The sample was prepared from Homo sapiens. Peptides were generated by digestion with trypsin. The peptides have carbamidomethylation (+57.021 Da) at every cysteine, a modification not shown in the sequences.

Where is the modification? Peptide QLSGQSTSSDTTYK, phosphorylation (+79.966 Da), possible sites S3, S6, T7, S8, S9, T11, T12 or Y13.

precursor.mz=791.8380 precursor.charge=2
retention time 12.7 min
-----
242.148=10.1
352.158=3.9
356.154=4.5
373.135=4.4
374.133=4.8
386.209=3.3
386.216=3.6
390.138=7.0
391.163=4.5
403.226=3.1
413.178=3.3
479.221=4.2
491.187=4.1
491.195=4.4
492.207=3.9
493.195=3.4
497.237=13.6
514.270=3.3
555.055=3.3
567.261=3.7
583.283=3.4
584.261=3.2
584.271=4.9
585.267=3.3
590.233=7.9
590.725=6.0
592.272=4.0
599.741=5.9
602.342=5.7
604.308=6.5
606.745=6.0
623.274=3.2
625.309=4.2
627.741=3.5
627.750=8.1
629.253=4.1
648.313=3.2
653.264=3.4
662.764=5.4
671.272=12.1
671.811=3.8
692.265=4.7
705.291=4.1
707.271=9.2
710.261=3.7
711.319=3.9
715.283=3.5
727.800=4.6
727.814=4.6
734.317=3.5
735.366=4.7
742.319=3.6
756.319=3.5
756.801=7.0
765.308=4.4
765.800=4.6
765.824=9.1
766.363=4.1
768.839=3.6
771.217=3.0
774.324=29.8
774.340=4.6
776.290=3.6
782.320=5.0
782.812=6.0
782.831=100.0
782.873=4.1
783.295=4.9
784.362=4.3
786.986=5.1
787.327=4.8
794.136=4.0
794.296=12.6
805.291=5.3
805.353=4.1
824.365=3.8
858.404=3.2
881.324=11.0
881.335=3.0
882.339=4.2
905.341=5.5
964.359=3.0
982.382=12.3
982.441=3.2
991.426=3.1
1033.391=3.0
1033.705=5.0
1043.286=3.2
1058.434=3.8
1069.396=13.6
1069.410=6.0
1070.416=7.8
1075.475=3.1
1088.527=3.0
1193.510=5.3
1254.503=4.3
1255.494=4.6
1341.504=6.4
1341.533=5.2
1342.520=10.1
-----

A fit to y2 at 390.138 and b12 at 1193.510 is obtained with Y13 and not with T12. The ion evidence from y2 at 390.138, y3 at 491.187 and b12 at 1193.510 matches a modified Y13 and not a modification on T11. y2 at 390.138, y5 at 707.271 and b12 at 1193.510 can be explained by Y13 but not by S9. Site: Y13. Peptide: QLSGQSTSSDTTY[Phospho]K.

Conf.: very high, 99%
Peak assignments:
242.148: b2
386.209: b4
390.138: y2
491.187: y3
497.237: b5-NH3
514.270: b5
583.283: b6-H2O
584.271: b6-NH3
590.233: y10-H2O 2+
590.725: y10-NH3 2+
627.750: y11 2+
671.272: y12 2+
707.271: y5
727.800: y13 2+
776.290: y6-H2O
782.831: precursor-H2O 2+
794.296: y6
858.404: b9-H2O
881.324: y7
964.359: y8-H2O
982.382: y8
991.426: b10
1069.410: y9
1070.416: y9 M+1
1075.475: b11-NH3
1193.510: b12
1254.503: y11
1341.533: y12